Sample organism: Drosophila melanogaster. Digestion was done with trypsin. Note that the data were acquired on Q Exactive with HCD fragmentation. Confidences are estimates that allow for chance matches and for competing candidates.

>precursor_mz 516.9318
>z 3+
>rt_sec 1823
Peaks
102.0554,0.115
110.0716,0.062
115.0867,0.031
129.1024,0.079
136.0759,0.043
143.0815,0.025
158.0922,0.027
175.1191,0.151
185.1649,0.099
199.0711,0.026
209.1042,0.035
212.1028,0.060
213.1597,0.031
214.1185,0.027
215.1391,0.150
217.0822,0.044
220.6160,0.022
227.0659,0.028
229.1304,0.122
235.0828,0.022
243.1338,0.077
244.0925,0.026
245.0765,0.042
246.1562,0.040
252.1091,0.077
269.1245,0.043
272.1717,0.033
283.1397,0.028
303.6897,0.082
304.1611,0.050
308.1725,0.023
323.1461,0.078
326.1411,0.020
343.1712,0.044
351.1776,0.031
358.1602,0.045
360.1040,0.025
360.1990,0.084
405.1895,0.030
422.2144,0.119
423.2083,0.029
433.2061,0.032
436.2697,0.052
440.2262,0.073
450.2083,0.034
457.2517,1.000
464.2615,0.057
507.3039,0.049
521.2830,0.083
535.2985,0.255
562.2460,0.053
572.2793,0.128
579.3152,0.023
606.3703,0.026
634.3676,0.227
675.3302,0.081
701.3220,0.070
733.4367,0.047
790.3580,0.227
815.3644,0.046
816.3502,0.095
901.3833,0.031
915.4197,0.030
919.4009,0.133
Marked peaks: 457.2517 y4, 535.2985 b5, 634.3676 b6, 175.1191 y1, 572.2793 y5, 229.1304 y4²⁺, 422.2144 VNHA internal, 102.0554 imm(E), 185.1649 a2, 816.3502 y7, 360.1990 y3, 323.1461 NHA internal, 252.1091 NH internal, 440.2262 y4-NH3, 701.3220 y6, 110.0716 imm(H), 212.1028 PN internal, 464.2615 b4, 436.2697 a4, 507.3039 a5, 733.4367 b7, 217.0822 N[Deamidated]E-CO internal, 343.1712 y3-NH3, 245.0765 N[Deamidated]E internal, 246.1562 y2, 209.1042 HA internal, 351.1776 VNH internal, 213.1597 b2, 915.4197 y8, 283.1397 PNA internal, 227.0659 N[Deamidated]E-H2O internal, 158.0922 y1-NH3, 214.1185 VN internal, 606.3703 a6, 360.1040 N[Deamidated]ED internal, 308.1725 HAV internal, 220.6160 y4-NH3²⁺
Rank 1: IVNHAVVN[Deamidated]EDPNAR - 98%
Modified residues: deamidation on N8 | Chemical formula: C65H105N21O23 | Error: +2.8 ppm | Share of listed intensity explained: 69% | Bonds covered: 11 of 13 | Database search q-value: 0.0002 | Residues whose order the peaks leave open: I1-V2, N3-H4